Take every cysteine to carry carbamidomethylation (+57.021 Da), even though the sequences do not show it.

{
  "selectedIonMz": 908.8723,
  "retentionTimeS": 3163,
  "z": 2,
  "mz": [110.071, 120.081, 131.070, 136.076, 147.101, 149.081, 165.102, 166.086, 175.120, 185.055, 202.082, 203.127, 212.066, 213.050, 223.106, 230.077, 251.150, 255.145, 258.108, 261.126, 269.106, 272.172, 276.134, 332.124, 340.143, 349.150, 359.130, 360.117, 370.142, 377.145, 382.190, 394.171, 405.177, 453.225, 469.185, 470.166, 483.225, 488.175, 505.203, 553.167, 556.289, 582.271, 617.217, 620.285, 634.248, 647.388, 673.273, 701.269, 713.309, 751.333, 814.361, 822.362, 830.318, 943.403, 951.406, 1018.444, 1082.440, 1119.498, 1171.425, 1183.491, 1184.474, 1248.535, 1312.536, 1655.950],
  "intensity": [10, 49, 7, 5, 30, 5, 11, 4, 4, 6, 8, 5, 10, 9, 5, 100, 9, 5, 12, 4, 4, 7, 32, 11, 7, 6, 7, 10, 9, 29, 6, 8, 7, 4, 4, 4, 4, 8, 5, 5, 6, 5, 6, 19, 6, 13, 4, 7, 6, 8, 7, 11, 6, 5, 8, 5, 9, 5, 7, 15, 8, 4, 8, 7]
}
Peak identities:
mz,ion
166.09,y1
223.11,y2
370.14,y3
483.23,y4
620.29,y5
822.36,y7
951.41,y8
1082.44,y9
1183.49,y10
1312.54,y11
230.08,b2
377.15,b3
505.20,b4
634.25,b5
556.29,y5-CH4SO
1018.44,y9-CH4SO
1119.50,y10-CH4SO
1248.54,y11-CH4SO
212.07,b2-H2O
213.05,b2-NH3
359.13,b3-H2O
360.12,b3-NH3
488.18,b4-NH3
617.22,b5-NH3
202.08,a2
349.15,a3
251.15,internal HI
258.11,internal QE
261.13,internal IM[+15.9949]
269.11,internal MH
276.13,internal FQ
340.14,internal AMH
382.19,internal MHI
405.18,internal FQE
453.23,internal AMHI
469.19,internal EAMH
110.07,imm H
120.08,imm F
Assignment: DNFQETMEAMHIM[+15.9949]GF
Estimated confidence: very strong
Mods: oxidation on M13 | Formula: C77H113N19O26S3 | Explained intensity: 70% | Bonds covered: 12 of 14 | Taxon: Homo sapiens | Peptide ends: one end was not made by the enzyme | Residues whose order the peaks leave open: D1-N2, A9-M10

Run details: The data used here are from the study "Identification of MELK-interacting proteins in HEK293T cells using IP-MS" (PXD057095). The origin of the sample is Homo sapiens. HEK293T cells transfected 48 h with FLAG-MELK or empty vector; lysates immunoprecipitated with anti-FLAG M2 agarose, eluted with 3×FLAG peptide, trypsin digested; LC-MS/MS on Q Exactive HF. Experimental condition: strain: HEK293T; material: cell lysate; extract: anti-FLAG immunoprecipitate, 3×FLAG peptide eluate; time: 48 h after transfection. Proteolytic enzyme: trypsin. Fragmentation: HCD; instrument: Q Exactive HF.